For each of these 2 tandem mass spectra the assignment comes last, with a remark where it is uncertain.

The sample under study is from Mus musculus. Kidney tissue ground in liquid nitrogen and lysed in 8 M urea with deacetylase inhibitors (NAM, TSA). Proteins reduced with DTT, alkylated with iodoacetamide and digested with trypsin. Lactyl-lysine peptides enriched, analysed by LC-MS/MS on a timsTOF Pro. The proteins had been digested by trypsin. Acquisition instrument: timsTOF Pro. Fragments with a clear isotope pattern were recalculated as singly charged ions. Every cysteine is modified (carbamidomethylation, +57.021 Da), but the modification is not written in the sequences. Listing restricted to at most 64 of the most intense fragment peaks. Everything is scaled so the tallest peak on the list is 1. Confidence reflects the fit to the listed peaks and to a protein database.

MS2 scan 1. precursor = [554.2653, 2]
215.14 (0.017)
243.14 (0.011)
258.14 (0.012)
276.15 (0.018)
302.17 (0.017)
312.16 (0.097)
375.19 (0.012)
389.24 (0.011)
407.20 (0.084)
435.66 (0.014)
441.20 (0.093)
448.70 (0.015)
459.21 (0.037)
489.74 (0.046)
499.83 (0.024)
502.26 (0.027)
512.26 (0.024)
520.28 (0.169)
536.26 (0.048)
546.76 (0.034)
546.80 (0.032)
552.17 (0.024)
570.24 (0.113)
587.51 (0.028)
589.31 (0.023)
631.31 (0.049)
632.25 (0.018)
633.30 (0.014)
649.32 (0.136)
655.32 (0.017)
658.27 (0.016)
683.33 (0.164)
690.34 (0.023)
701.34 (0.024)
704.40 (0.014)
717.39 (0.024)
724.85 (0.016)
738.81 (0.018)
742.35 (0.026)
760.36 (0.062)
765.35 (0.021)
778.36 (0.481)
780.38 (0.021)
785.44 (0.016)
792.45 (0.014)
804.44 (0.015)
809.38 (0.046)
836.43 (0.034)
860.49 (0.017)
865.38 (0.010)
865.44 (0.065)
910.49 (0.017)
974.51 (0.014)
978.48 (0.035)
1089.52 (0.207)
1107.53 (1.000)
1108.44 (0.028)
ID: EK[Lactyl]EELMEK, probability 0.75
Annotation: 1107.53 [p+]; 778.36 [y6+]; 520.28 [y4+]; 683.33 [b5-H2O+]; 649.32 [y5+]; 570.24 [b4-H2O+]; 312.16 [b2-H2O+]; 441.20 [b3-H2O+]; 407.20 [y3+]; 760.36 [y6-H2O+]; 631.31 [y5-H2O+]; 489.74 [y7++]; 459.21 [b3+]; 978.48 [y7+]; 502.26 [y4-H2O+]; 701.34 [b5+]; 276.15 [y2+]; 302.17 [a2+]; 258.14 [y2-H2O+]

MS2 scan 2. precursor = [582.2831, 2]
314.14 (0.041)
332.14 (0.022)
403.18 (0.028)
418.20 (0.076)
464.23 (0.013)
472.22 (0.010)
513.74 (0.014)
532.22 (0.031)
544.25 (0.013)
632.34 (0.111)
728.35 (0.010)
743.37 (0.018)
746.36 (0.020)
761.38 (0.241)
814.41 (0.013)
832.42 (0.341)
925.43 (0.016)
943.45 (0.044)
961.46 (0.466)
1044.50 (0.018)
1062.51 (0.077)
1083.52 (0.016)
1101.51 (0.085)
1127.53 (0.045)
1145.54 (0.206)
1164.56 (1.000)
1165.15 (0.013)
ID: TTEAEK[hydroxyisobutyryl]NER, probability 0.90
Order not shown by the fragments: N7-R9
Annotation: 961.46 [y7+]; 832.42 [y6+]; 761.38 [y5+]; 632.34 [y4+]; 1062.51 [y8+]; 418.20 [y3+]; 943.45 [y7-H2O+]; 314.14 [b3-H2O+]; 532.22 [b5+]; 403.18 [b4+]; 332.14 [b3+]; 746.36 [b6+]; 743.37 [y5-H2O+]; 1044.50 [y8-H2O+]; 814.41 [y6-H2O+]; 472.22 [y7-H2O++]; 728.35 [b6-H2O+]